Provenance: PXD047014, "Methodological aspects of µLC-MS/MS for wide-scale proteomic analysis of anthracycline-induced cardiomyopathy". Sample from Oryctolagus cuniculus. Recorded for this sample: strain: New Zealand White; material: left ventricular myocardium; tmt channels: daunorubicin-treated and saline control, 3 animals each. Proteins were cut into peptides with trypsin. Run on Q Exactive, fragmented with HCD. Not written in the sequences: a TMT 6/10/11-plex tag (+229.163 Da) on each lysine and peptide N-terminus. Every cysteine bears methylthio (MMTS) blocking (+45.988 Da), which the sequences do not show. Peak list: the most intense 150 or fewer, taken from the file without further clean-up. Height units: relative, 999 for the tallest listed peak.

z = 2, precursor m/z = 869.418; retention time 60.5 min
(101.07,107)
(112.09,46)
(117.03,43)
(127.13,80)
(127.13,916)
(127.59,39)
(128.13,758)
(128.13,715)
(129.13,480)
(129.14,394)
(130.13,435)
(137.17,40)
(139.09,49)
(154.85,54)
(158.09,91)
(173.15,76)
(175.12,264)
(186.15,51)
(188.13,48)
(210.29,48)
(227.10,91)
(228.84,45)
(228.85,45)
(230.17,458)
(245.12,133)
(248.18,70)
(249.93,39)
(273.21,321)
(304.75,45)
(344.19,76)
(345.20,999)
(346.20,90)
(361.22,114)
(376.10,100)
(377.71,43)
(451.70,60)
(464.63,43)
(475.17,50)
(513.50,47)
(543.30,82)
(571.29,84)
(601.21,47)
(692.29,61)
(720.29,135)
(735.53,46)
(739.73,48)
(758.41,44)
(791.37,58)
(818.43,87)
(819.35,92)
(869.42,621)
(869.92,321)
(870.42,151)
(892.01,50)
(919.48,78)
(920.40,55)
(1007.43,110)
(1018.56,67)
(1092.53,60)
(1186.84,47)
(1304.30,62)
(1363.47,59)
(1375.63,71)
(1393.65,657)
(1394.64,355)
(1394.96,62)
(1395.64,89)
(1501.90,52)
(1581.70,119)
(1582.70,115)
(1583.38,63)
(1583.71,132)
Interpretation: DPECVTSLQEVSR 0.90
Intensity explained: 81%; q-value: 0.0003; Residues whose order the peaks leave open: P2-E3, L8-E10, V11-S12
Ions assigned: 175.12 y1, 361.22 y3, 818.43 y7, 919.48 y8, 1018.56 y9, 1393.65 y12, 345.20 b1, 571.29 b3, 720.29 b4, 819.35 b5, 920.40 b6, 1007.43 b7, 158.09 y1-17, 245.12 y2-17, 344.19 y3-17, 1375.63 y12-18, 543.30 a3, 692.29 a4, 791.37 a5, 869.42 p^2, 227.10 int. PE, 376.10 int. PEC, 475.17 int. PECV, 101.07 imm Q, 112.09 imm R-17, 230.17 tag ion, 127.13 reporter, 127.13 reporter, 128.13 reporter, 128.13 reporter, 129.13 reporter, 129.14 reporter, 130.13 reporter, 346.20 b1 isotope, 869.92 p^2 isotope, 870.42 p^2 2nd isotope, 1394.64 y12 isotope, 1395.64 y12 2nd isotope